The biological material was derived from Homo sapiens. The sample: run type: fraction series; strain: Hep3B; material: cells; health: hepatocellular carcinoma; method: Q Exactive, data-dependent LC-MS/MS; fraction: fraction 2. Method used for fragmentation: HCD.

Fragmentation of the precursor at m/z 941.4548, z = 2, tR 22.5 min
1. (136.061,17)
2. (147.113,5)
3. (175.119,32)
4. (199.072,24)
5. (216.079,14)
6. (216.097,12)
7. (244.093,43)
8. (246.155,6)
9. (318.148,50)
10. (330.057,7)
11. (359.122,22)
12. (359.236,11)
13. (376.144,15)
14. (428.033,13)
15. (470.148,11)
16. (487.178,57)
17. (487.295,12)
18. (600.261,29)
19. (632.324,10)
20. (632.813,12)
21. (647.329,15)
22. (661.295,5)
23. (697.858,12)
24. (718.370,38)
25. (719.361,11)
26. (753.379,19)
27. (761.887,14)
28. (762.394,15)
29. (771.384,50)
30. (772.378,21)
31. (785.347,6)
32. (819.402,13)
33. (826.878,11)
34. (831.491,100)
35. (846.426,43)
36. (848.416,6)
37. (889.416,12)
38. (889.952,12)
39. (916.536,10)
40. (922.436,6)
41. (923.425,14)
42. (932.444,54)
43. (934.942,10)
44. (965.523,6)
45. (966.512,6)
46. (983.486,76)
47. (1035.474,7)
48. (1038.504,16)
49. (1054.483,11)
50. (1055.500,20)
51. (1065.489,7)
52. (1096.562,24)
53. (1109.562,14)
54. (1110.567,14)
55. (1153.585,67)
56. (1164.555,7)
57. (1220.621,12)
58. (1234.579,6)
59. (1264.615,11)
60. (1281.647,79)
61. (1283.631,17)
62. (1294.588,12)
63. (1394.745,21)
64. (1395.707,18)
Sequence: NEDQIQGLHQAC[Carbamidomethyl]QLAR at M+1
Chance of being right: 90%
Calculated monoisotopic mass: 1879.8959 Da
Explained intensity: 57%
Organism: Homo sapiens
Stretches of unproven order: N1-E2
Peak assignments: [(175.12, "y(1)"), (216.10, "a(2)"), (244.09, "b(2)"), (246.16, "y(2)"), (359.12, "b(3)"), (359.24, "y(3)"), (470.15, "b(4)-NH3"), (487.18, "b(4)"), (487.30, "y(4)"), (600.26, "b(5)"), (632.81, "y(11)-NH3++"), (647.33, "y(5)"), (697.86, "y(12)++"), (718.37, "y(6)"), (753.38, "y(13)-NH3++"), (761.89, "y(13)++"), (762.39, "y(13)++ isotope"), (785.35, "b(7)"), (819.40, "y(14)++"), (846.43, "y(7)"), (932.44, "prec-NH3++"), (983.49, "y(8)"), (1035.47, "b(9)"), (1096.56, "y(9)"), (1153.59, "y(10)"), (1234.58, "b(11)"), (1264.62, "y(11)-NH3"), (1281.65, "y(11)"), (1394.75, "y(12)")]